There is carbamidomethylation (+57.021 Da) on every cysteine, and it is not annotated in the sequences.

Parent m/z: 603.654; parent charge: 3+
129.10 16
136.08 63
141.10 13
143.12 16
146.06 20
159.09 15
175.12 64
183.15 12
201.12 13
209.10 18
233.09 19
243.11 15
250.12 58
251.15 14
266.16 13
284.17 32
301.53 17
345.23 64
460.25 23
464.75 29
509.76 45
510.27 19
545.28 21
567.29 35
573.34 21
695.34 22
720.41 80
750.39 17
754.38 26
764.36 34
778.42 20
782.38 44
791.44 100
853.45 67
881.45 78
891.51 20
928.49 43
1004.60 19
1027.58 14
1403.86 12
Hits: {"[-17.0265]-QRGIEQSVHAFLDAVR": "99%"}
Intensity explained: 65% | Backbone bonds with an ion: 10 of 15 | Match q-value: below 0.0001 | Measured neutral mass: 1807.940 Da | Residues whose order the peaks leave open: Q1-E5, A14-V15
What each peak is:
129.10 16 ?
136.08 63 ?
141.10 13 ?
143.12 16 ?
146.06 20 ?
159.09 15 ?
175.12 64 y(1)
183.15 12 ?
201.12 13 ?
209.10 18 int HA
233.09 19 ?
243.11 15 ?
250.12 58 ?
251.15 14 ?
266.16 13 ?
284.17 32 ?
301.53 17 ?
345.23 64 y(3)
460.25 23 y(4)
464.75 29 y(8)^2+
509.76 45 b(9)^2+
510.27 19 ?
545.28 21 b(10)^2+
567.29 35 b(5)
573.34 21 y(5)
695.34 22 b(6)
720.41 80 y(6)
750.39 17 ?
754.38 26 a(7)
764.36 34 b(7)-H2O
778.42 20 ?
782.38 44 b(7)
791.44 100 y(7)
853.45 67 a(8)
881.45 78 b(8)
891.51 20 ?
928.49 43 y(8)
1004.60 19 ?
1027.58 14 y(9)
1403.86 12 ?

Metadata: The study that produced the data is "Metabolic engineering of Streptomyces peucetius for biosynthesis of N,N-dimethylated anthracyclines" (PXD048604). Species sampled: Streptomyces peucetius subsp. caesius. Proteolysis: trypsin. Fragmentation: HCD; instrument: Q Exactive HF.